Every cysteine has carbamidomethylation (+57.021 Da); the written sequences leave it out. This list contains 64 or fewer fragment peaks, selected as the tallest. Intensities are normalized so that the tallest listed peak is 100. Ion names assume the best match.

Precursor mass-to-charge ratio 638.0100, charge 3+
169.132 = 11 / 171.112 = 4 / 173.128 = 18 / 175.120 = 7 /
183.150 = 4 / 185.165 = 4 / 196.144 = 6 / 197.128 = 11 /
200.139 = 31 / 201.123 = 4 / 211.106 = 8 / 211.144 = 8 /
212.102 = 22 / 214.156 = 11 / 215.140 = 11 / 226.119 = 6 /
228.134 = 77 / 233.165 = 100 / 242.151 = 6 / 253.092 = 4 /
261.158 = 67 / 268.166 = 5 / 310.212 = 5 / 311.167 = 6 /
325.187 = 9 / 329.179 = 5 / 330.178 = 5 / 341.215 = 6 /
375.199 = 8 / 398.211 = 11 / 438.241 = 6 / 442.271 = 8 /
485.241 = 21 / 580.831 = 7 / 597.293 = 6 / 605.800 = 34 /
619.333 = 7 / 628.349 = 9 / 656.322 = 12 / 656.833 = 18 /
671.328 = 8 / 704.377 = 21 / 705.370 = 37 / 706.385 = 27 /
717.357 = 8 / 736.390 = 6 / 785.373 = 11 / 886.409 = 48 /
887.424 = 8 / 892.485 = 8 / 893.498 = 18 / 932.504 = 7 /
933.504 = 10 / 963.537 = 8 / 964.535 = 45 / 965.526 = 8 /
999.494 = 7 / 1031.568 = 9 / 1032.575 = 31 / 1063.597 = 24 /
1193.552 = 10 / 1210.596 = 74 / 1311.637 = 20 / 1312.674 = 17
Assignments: y3 +HNK = 398.211, y4 +S = 485.241, y5 +W = 671.328, y6 +N = 785.373, y7 +T = 886.409, y8 +I = 999.494, y10 +PN = 1210.596, y10 2+ = 605.800, y11 +T = 1311.637, y11 2+ = 656.322, b2 +IF = 261.158, y10-NH3 = 1193.552, y10-NH3 2+ = 597.293, a2 = 233.165, internal NIT-H2O = 311.167, internal PNI = 325.187, internal NIT = 329.179, internal LNI = 341.215, internal FLN = 375.199
Candidate: IFLNITPNITNWSHNK (prob. 0.90)
PTMs: none; Formula: C88H134N24O24; Calculated monoisotopic mass: 1911.0003 Da; Error: +4.1 ppm; Share of listed intensity explained: 43%; Bond coverage: 9 of 15; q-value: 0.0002; Observed mass: 1911.008 Da

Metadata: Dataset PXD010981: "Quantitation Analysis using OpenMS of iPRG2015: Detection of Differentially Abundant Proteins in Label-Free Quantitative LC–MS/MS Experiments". Organism: Saccharomyces cerevisiae. Recorded for this sample: strain: S288c (ATCC 204508); material: tryptic digest of whole cells with spiked-in protein digests; spike-in mixture: sample 1. Digestion enzyme: trypsin. MS/MS on Q Exactive, fragmentation by HCD.